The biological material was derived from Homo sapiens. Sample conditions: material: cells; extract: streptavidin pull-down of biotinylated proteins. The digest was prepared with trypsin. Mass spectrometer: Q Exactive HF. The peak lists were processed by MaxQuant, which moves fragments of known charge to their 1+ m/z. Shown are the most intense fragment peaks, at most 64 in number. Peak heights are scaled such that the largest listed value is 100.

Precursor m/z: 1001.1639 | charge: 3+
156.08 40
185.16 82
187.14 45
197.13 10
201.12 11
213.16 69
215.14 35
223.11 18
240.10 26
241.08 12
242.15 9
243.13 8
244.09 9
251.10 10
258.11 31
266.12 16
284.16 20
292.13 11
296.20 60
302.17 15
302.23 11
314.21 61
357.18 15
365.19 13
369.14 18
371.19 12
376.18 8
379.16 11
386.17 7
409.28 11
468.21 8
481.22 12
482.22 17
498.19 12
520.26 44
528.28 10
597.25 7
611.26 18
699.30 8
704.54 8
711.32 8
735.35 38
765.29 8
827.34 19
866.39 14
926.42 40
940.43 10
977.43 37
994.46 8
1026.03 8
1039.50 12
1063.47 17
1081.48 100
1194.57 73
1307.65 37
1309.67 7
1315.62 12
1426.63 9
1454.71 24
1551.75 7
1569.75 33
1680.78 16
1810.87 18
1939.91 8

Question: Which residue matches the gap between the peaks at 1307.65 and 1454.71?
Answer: The residue mass of phenylalanine (F) is 147.07, which matches the gap of 147.06.

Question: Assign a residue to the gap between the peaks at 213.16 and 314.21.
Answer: Measured gap 101.05 versus residue mass 101.05: a match to threonine (T).

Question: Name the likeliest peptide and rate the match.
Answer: VITLSYQEQELQDFLLSQMSQHQVH (high, 99%)

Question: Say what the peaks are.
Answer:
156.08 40 y1
185.16 82 a2
187.14 45 int(IT-CO)
197.13 10 int(IT-H2O)
201.12 11 int(LS)
213.16 69 b2
215.14 35 int(IT)
223.11 18 int(SY-CO)
240.10 26 int(QE-H2O)
241.08 12 unassigned
242.15 9 int(LQ)
243.13 8 int(EL)
244.09 9 int(QD)
251.10 10 int(SY)
258.11 31 int(QE)
266.12 16 int(QH)
284.16 20 int(TLS-H2O)
292.13 11 int(YQ)
296.20 60 b3-H2O
302.17 15 int(TLS)
302.23 11 unassigned
314.21 61 b3
357.18 15 int(LQD)
365.19 13 y3-H2O
369.14 18 unassigned
371.19 12 int(QEL)
376.18 8 int(DFL)
379.16 11 int(SYQ)
386.17 7 int(QEQ)
409.28 11 b4-H2O
468.21 8 unassigned
481.22 12 unassigned
482.22 17 unassigned
498.19 12 unassigned
520.26 44 y4
528.28 10 unassigned
597.25 7 unassigned
611.26 18 unassigned
699.30 8 unassigned
704.54 8 unassigned
711.32 8 unassigned
735.35 38 y6
765.29 8 unassigned
827.34 19 unassigned
866.39 14 y7
926.42 40 unassigned
940.43 10 unassigned
977.43 37 y8-NH3
994.46 8 y8
1026.03 8 unassigned
1039.50 12 unassigned
1063.47 17 y9-H2O
1081.48 100 y9
1194.57 73 y10
1307.65 37 y11
1309.67 7 unassigned
1315.62 12 unassigned
1426.63 9 unassigned
1454.71 24 y12
1551.75 7 y13-H2O
1569.75 33 y13
1680.78 16 y14-NH3
1810.87 18 y15
1939.91 8 y16

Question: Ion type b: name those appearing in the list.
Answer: b2 and b3.

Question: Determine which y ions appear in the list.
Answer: y1, y4, y6, y7, y8, y9, y10, y11, y12, y13, y15 and y16.

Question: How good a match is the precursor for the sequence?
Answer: Calculated m/z: 1001.1623; error: +1.6 ppm.